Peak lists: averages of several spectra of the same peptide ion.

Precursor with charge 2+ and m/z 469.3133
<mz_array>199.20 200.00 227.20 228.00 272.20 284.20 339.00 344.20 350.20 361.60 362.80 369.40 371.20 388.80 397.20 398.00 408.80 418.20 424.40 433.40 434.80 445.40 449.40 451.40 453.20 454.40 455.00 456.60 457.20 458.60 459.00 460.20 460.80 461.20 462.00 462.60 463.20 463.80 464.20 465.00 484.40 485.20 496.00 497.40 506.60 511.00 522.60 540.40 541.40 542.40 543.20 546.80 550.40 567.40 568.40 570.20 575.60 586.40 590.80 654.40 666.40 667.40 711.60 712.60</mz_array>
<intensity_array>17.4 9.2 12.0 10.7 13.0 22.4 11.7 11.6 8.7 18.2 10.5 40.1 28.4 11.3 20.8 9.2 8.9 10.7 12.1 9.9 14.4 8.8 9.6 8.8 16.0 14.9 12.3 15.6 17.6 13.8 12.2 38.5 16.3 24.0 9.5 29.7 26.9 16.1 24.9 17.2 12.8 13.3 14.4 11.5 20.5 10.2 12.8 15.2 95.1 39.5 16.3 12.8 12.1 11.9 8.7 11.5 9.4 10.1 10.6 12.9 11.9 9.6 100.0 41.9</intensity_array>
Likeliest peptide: LIGLGLVPR 99%
PTMs: none; Chemical formula: C44H80N12O10; Matched intensity: 41%
Assigned peaks: 711.60 (y7), 541.40 (y5), 712.60 (y7+i), 542.40 (y5+i), 460.20 (precursor-18(2+)), 371.20 (y3), 284.20 (b3), 397.20 (b4), 199.20 (a2), 272.20 (y2), 654.40 (y6), 484.40 (y4), 227.20 (b2), 666.40 (b7), 567.40 (b6)

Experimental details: The origin of the sample is Danio rerio. Ion dissociation was performed by CID. MS2 resolution: low (0.5 m/z tolerance).